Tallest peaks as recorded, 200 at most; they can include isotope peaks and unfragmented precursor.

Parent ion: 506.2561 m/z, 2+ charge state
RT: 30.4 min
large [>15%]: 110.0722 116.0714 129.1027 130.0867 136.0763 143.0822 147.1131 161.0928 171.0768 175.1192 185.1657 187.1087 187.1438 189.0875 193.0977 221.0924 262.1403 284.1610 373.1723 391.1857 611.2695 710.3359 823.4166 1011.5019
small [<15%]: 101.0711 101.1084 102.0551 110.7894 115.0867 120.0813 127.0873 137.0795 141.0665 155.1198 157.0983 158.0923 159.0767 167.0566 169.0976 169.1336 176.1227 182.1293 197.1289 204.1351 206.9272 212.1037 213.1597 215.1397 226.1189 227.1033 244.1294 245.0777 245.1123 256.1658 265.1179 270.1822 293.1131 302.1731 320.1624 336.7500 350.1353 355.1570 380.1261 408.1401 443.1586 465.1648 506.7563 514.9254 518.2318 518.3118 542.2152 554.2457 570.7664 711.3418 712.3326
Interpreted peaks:
  147.1131 y1
  262.1403 y2
  391.1857 y3
  554.2457 y4
  611.2695 y5
  710.3359 y6
  823.4166 y7
  189.0875 b2
  302.1731 b3
  129.1027 y1-18
  130.0867 y1-17
  244.1294 y2-18
  245.1123 y2-17
  373.1723 y3-18
  171.0768 b2-18
  284.1610 b3-18
  161.0928 a2
  1011.5019 parent
  157.0983 int(VG)
  185.1657 int(LV-28)
  187.1438 int(TL-28)
  193.0977 int(GY-28)
  197.1289 int(TL-18)
  213.1597 int(LV)
  215.1397 int(TL)
  221.0924 int(GY)
  245.0777 int(ED)
  265.1179 int(YE-28)
  270.1822 int(LVG)
  293.1131 int(YE)
  320.1624 int(VGY)
  350.1353 int(GYE)
  408.1401 int(YED)
  465.1648 int(GYED)
  101.1084 immonium K
  102.0551 immonium E
  136.0763 immonium Y
  137.0795 immonium Y iso1
  711.3418 y6 iso1
Candidates, best first:
#1 STLVGYEDK - 0.99
Mods: none; Precursor mass error: +5.5 ppm; Explained intensity: 76%; Bonds covered: 7 of 8; Protein: Peptidase S24 (FUT82_12545, A0AAE6IWX2); Protein positions: 34-42

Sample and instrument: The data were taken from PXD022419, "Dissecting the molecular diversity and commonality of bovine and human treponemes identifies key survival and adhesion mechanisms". Experimental condition: material: cell pellet. The digesting enzyme was trypsin. Spectrometer: Q Exactive.